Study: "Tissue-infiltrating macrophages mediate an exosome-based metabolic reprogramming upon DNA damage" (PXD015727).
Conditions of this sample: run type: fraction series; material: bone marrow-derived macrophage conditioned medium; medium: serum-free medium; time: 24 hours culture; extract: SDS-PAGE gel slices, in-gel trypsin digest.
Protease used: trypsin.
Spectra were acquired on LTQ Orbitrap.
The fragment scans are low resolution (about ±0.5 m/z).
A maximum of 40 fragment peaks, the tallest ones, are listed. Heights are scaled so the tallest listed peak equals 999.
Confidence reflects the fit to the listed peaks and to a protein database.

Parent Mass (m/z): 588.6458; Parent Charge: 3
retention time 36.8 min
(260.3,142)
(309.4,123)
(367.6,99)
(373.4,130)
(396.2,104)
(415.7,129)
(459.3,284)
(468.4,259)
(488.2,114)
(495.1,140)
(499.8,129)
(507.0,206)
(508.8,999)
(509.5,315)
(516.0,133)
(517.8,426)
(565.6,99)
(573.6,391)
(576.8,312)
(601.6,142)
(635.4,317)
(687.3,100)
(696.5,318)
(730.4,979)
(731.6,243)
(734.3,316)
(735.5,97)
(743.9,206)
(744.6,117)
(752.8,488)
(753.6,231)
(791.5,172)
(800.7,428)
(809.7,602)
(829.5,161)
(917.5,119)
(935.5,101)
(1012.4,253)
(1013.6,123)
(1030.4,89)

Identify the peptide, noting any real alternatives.
RTM(+15.99)TEVGGSVEDLILK
Estimated probability: 99%

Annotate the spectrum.
260.3 (y2); 373.4 (y3); 601.6 (y5); 730.4 (y6); 829.5 (y7); 516.0 (y10^2+); 565.6 (y11^2+); 635.4 (b5); 734.3 (b6); 791.5 (b7); 396.2 (b7^2+); 935.5 (b9); 517.8 (b10^2+); 696.5 (b13^2+); 752.8 (b14^2+); 809.7 (b15^2+); 507.0 (y10-H2O^2+); 917.5 (b9-H2O); 508.8 (b10-H2O^2+); 573.6 (b11-H2O^2+); 800.7 (b15-H2O^2+); 415.7 (b8-H2O^2+ or y7^2+); 468.4 (b9^2+ or y4-H2O); 731.6 (y6 isotope); 735.5 (b6 isotope)

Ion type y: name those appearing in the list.
y2, y3, y5, y6, y7, y10 and y11.